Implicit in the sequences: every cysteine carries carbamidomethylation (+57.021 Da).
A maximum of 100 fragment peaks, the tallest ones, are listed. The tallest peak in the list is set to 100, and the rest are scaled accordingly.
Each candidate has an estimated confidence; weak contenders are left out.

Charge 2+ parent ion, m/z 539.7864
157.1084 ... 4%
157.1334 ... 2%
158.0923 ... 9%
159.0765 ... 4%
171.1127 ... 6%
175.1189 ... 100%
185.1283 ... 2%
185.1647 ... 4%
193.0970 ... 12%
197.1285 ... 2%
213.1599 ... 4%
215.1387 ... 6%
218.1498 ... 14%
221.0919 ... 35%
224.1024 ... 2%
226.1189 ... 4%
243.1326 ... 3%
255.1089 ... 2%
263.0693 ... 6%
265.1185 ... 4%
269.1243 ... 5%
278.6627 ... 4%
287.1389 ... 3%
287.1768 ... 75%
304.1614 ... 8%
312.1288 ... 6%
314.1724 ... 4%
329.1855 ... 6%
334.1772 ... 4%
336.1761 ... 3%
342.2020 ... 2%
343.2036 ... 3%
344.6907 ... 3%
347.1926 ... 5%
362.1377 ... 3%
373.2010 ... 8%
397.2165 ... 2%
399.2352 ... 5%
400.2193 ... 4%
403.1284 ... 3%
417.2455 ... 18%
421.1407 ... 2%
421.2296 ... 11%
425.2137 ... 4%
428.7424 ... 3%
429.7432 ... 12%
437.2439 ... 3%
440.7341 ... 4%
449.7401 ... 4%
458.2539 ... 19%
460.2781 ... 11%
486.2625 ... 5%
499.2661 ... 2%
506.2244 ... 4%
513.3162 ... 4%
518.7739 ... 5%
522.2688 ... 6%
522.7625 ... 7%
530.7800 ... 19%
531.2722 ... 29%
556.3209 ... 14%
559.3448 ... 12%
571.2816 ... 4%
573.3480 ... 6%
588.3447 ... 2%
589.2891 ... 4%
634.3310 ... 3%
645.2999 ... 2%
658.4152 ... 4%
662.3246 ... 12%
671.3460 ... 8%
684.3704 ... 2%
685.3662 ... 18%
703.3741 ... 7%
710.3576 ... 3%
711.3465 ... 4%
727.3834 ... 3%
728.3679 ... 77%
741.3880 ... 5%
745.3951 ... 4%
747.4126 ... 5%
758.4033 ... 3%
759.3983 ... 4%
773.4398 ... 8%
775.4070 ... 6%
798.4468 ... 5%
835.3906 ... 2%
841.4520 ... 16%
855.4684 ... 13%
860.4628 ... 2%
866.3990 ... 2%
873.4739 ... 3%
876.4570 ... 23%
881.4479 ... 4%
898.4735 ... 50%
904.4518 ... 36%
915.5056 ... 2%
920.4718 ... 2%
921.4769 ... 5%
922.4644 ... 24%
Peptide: YGIGDRIER
Match probability: 99%
Modifications: none; Monoisotopic mass: 1077.5567 Da; Mass error: +1.4 ppm; Share of listed intensity explained: 70%; Bonds covered: 8 of 8; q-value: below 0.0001; Observed mass: 1077.558 Da; Residues the ladder does not order: none
Peak assignments: 157.1084 = y1-18, 158.0923 = y1-17, 171.1127 = internal GI, 175.1189 = y1, 193.0970 = a2, 215.1387 = internal IE-28, 221.0919 = b2, 243.1326 = internal IE, 278.6627 = y4-17^2, 287.1768 = y4^2, 304.1614 = y2, 334.1772 = b3, 336.1761 = y5-17^2, 344.6907 = y5^2, 373.2010 = y6^2, 399.2352 = y3-18, 400.2193 = y3-17, 417.2455 = y3, 421.2296 = y7-17^2, 429.7432 = y7^2, 449.7401 = y8-17^2, 458.2539 = y8^2, 506.2244 = b5, 530.7800 = p-18^2, 531.2722 = p-17^2, 556.3209 = y4-17, 573.3480 = y4, 634.3310 = a6, 645.2999 = b6-17, 662.3246 = b6, 671.3460 = y5-17, 727.3834 = y6-18, 728.3679 = y6-17, 745.3951 = y6, 747.4126 = a7, 775.4070 = b7, 841.4520 = y7-17, 876.4570 = a8, 898.4735 = y8-17, 904.4518 = b8, 915.5056 = y8
Another precursor seems to contribute: GTM[Oxidation]DVVLEAK, 2+, precursor 539.78. Ions: 159.0765 = b2, 218.1498 = y2, 347.1926 = y3, 421.1407 = b4, 460.2781 = y4, 559.3448 = y5, 658.4152 = y6, 773.4398 = y7, 920.4718 = y8

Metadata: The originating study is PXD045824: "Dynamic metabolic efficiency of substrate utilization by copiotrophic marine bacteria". The study's record names Alteromonas macleodii and Ruegeria pomeroyi DSS-3. enzyme=trypsin. MS instrument: Orbitrap Fusion.